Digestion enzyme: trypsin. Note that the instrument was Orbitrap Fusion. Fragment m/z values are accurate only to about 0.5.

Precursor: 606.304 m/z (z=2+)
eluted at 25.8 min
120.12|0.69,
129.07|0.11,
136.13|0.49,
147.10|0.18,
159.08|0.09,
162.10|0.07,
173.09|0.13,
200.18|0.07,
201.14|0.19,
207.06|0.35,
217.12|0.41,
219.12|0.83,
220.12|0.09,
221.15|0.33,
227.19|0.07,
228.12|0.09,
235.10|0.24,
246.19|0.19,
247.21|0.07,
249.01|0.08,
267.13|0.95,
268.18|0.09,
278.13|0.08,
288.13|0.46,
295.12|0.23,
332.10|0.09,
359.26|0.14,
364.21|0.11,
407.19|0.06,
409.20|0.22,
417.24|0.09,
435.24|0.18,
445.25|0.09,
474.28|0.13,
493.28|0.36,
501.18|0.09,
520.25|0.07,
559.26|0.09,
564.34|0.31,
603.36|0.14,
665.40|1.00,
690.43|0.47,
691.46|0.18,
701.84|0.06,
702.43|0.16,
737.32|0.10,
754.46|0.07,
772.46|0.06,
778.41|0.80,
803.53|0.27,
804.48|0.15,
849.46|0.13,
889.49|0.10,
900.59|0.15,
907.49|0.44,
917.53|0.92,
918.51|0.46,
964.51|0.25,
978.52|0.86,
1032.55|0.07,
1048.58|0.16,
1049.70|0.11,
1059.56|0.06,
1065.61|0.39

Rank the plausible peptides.
YMNLSEDIVK
Assignment confidence: 99%
Alternatives: nothing close

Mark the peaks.
129.07 (y1-H2O), 147.10 (y1), 228.12 (y2-H2O), 246.19 (y2), 267.13 (a2), 278.13 (b2-NH3), 295.12 (b2), 359.26 (y3), 409.20 (b3), 474.28 (y4), 603.36 (y5), 690.43 (y6), 691.46 (y6 isotope), 803.53 (y7), 804.48 (y7 isotope), 917.53 (y8), 918.51 (y8 isotope), 1048.58 (y9), 1049.70 (y9 isotope), 1065.61 (b9)

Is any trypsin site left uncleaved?
No missed sites.

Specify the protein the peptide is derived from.
3-methyl-2-oxobutanoate hydroxymethyltransferase (panB, A9A2T9), residues 233 to 242.

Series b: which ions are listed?
b2, b3 and b9.